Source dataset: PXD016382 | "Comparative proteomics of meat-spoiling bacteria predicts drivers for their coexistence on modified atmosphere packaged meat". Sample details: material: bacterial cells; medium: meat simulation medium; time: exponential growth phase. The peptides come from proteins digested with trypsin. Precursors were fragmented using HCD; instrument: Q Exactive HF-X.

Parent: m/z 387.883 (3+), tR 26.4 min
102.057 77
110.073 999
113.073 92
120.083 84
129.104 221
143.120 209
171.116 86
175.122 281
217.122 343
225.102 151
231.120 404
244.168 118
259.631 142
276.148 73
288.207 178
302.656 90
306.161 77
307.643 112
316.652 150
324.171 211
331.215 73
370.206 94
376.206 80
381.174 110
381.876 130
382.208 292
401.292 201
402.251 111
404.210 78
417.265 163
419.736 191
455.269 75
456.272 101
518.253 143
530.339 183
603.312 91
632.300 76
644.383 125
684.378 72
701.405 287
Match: HSVHGNELLR
Est. probability: 0.99
Not ruled out: none
Modifications: none
Elemental formula: C49H80N18O15
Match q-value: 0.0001
Species: Brochothrix thermosphacta
Measured neutral mass: 1160.627 Da
Order not fixed by the main ion series: H1-S2
Ions assigned:
102.057	imm(E)
110.073	imm(H)
175.122	y1
225.102	b2
231.120	b4++
259.631	b5++
288.207	y2
306.161	b3-H2O
316.652	b6++
324.171	b3
381.174	b7++
381.876	prec-H2O+++
382.208	prec-NH3+++
401.292	y3
419.736	y7++
518.253	b5
530.339	y4
632.300	b6
644.383	y5
684.378	y6-NH3
701.405	y6